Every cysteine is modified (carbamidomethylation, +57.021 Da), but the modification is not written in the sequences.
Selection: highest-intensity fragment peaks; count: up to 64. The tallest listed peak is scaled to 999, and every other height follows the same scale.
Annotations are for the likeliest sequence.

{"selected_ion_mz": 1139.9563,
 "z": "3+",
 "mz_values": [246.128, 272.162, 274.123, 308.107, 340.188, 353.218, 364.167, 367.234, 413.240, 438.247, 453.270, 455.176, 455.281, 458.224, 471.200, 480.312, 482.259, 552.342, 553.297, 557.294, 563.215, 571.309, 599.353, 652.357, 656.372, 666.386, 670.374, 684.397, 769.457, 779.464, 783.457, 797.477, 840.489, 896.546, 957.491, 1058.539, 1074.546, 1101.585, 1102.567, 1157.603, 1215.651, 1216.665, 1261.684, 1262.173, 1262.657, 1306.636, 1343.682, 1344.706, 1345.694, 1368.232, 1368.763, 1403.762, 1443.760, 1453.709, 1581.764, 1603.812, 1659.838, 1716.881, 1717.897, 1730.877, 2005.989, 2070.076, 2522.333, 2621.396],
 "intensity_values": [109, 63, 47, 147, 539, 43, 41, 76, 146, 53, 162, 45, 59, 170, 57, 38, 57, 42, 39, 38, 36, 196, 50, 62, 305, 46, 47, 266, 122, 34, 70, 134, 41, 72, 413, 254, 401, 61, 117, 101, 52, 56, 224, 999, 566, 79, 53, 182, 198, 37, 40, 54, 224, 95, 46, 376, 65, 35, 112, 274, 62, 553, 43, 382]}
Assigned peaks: y8 = 957.49 | y9 = 1058.54 | y10 = 1157.60 | y15 = 1659.84 | y16 = 1730.88 | y19 = 2070.08 | y23 = 2522.33 | y23++ = 1261.68 | y24 = 2621.40 | b4 = 455.28 | b7 = 684.40 | b8 = 797.48 | b9 = 896.55 | b7-H2O = 666.39 | b8-H2O = 779.46 | b28-NH3++ = 1403.76 | internal SAL = 272.16 | internal PEI = 340.19 | internal LLDA = 413.24 | internal PEIL = 453.27
ID: ILLDASALVPEILPEIASTNTVVTPHAGEYKR [strong]
Mods: none | Chemical formula: C154H253N39O48 | Mass error: -2.5 ppm | Bonds covered: 10 of 31 | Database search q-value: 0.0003 | From protein: ADP-dependent (S)-NAD(P)H-hydrate dehydratase (nnrD, A0A060HFT7) | Protein positions: 135-166 | Taxon: Nitrososphaera viennensis | Stretches of unproven order: I1-D4, A5-A7, P10-L13, P14-I16, S18-V22, P25-R32

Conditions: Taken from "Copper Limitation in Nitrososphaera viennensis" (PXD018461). Sample from Nitrososphaera viennensis EN76. Recorded for this sample: strain: EN76; material: cells; treatment: copper limitation (TETA chelator); time: 13 days; extract: TRIzol protein extract. For digestion, trypsin was used. What were the spectra measured on? Q Exactive Plus. The peak lists were processed by MaxQuant, which moves fragments of known charge to their 1+ m/z.